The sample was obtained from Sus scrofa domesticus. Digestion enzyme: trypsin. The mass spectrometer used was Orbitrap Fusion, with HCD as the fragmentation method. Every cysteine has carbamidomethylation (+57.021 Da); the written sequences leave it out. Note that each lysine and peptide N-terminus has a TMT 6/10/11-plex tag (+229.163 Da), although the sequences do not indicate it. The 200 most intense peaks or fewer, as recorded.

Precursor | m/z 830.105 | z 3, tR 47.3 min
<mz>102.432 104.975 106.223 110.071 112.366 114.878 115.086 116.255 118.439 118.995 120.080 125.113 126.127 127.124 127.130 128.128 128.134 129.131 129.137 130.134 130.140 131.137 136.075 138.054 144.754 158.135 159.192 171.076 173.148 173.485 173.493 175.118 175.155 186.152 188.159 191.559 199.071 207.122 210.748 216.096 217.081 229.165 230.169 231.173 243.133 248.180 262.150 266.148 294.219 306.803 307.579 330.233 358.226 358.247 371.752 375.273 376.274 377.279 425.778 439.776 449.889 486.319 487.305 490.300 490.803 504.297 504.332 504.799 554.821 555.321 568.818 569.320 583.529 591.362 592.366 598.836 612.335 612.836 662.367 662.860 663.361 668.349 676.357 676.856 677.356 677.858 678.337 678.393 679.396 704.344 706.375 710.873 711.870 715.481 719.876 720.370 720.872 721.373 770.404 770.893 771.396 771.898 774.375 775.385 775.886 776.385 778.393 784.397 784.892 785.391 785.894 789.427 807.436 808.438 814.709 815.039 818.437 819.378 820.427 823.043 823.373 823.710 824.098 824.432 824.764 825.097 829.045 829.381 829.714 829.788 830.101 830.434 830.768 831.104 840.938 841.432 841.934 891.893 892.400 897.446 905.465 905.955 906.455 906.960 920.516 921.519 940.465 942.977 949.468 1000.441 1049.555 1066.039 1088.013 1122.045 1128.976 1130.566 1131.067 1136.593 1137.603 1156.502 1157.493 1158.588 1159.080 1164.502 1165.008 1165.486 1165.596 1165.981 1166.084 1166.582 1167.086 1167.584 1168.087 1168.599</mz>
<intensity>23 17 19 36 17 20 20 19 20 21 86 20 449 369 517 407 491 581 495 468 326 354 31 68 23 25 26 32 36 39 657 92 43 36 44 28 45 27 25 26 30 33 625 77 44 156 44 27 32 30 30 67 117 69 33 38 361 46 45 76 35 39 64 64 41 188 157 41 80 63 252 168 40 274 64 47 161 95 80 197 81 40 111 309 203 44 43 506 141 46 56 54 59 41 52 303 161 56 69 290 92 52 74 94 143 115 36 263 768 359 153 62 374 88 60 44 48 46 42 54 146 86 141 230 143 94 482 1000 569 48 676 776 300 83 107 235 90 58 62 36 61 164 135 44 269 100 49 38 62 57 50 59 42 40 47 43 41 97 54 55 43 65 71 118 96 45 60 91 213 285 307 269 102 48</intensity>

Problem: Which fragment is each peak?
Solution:
126.13 → tag reporter
127.12 → tag reporter
127.13 → tag reporter
128.13 → tag reporter
128.13 → tag reporter
129.13 → tag reporter
129.14 → tag reporter
130.13 → tag reporter
130.14 → tag reporter
131.14 → tag reporter
136.08 → immonium Y
199.07 → internal ES-H2O
216.10 → internal SQ
217.08 → internal ES
230.17 → whole tag
231.17 → whole tag iso1
243.13 → internal EL
330.23 → a1
358.23 → b1
358.25 → b2++
376.27 → y1
377.28 → y1 iso1
439.78 → b3++
486.32 → y2-H2O
487.31 → y2-NH3
504.30 → b4++
504.33 → y2
504.80 → b4++ iso1
568.82 → b5++
569.32 → b5++ iso1
591.36 → y3
592.37 → y3 iso1
612.34 → b6++
612.84 → b6++ iso1
676.86 → b7++
677.36 → b7++ iso1
677.86 → b7++ iso2
678.39 → y4
679.40 → y4 iso1
715.48 → b2
720.37 → b8++
720.87 → b8++ iso1
721.37 → b8++ iso2
775.89 → b9-H2O++
776.39 → b9-H2O++ iso1
784.89 → b9++
785.39 → b9++ iso1
785.89 → b9++ iso2
789.43 → y5-H2O
807.44 → y5
808.44 → y5 iso1
824.10 → p-H2O+++
824.43 → p-H2O+++ iso1
824.76 → p-H2O+++ iso2
825.10 → p-H2O+++ iso3
830.10 → p+++
830.43 → p+++ iso1
830.77 → p+++ iso2
831.10 → p+++ iso3
841.43 → b10++
841.93 → b10++ iso1
897.45 → b11-NH3++
905.96 → b11++
906.46 → b11++ iso1
906.96 → b11++ iso2
920.52 → y6
921.52 → y6 iso1
940.47 → b12-H2O++
949.47 → b12++
1049.56 → y7
1066.04 → y14++
1136.59 → y8
1137.60 → y8 iso1

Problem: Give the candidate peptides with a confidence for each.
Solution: QKYEESQ(deam)SELESSQK
Reliability: 99%

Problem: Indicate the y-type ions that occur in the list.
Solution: y1, y2, y3, y4, y5, y6, y7, y8 and y14.

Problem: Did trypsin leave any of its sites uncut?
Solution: 1 in total, after K2.